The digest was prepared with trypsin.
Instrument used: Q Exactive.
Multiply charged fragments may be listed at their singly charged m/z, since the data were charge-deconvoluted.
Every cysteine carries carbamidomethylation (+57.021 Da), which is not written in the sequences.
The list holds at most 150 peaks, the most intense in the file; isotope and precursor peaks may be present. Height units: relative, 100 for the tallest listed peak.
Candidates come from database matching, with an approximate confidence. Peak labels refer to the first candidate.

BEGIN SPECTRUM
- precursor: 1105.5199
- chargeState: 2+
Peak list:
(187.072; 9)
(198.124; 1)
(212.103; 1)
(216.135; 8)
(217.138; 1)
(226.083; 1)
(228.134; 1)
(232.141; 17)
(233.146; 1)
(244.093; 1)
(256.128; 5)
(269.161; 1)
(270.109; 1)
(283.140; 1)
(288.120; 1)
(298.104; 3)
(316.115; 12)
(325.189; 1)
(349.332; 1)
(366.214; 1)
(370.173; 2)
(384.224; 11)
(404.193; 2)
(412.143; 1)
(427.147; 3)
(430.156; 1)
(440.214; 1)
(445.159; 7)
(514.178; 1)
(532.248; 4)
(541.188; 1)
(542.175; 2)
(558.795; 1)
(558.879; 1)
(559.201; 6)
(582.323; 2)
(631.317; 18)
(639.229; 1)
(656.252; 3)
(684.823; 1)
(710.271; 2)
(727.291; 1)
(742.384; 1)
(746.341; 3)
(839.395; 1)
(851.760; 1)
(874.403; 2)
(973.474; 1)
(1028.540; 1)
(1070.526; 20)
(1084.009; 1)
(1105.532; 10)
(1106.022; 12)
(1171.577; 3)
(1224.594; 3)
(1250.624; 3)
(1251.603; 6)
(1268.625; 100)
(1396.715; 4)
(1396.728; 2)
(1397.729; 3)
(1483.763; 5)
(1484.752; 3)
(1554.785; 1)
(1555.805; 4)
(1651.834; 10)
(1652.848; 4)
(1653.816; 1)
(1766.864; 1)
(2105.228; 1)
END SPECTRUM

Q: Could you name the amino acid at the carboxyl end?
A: R, arginine.

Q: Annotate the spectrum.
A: 187.072 is b2 | 198.124 is int. SK-H2O | 212.103 is int. NP | 216.135 is int. SK | 217.138 is int. SK isotope | 226.083 is int. EN-H2O | 228.134 is int. VQ | 232.141 is y2 | 233.146 is y2 isotope | 244.093 is int. EN | 256.128 is int. PAS | 283.140 is int. NPA | 288.120 is a3 | 298.104 is b3-H2O | 316.115 is b3 | 325.189 is int. PVQ | 370.173 is int. NPAS | 384.224 is int. PASK | 404.193 is y4 | 427.147 is b4-H2O | 430.156 is int. GEEN | 440.214 is int. PVQD | 445.159 is b4 | 532.248 is y5 | 541.188 is b5-H2O | 542.175 is b5-NH3 | 559.201 is b5 | 582.323 is int. PASKPT | 631.317 is y6 | 639.229 is b6-NH3 | 656.252 is b6 | 710.271 is b7-NH3 | 727.291 is b7 | 742.384 is y14++ | 746.341 is y7 | 874.403 is y8 | 973.474 is y9 | 1070.526 is y10 | 1171.577 is y11 | 1250.624 is y12-H2O | 1251.603 is y12-NH3 | 1268.625 is y12 | 1396.715 is y13 | 1397.729 is y13 isotope | 1483.763 is y14 | 1554.785 is y15 | 1651.834 is y16 | 1652.848 is y16 isotope

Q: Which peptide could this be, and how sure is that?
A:
- [Acetyl]-SGEENPASKPTPVQDVQGDGR	0.99

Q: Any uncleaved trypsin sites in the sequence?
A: Missed sites: 0.

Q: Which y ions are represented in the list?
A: y2, y4, y5, y6, y7, y8, y9, y10, y11, y12, y13, y14, y15 and y16.

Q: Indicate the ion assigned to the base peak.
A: At m/z 1268.625 the ion is y12, which denotes the last 12 residues (PTPVQDVQGDGR), charge 1+.

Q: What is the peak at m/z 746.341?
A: Ion: y7. m/z: 746.341. Corresponds to the last 7 residues (DVQGDGR), charge 1+.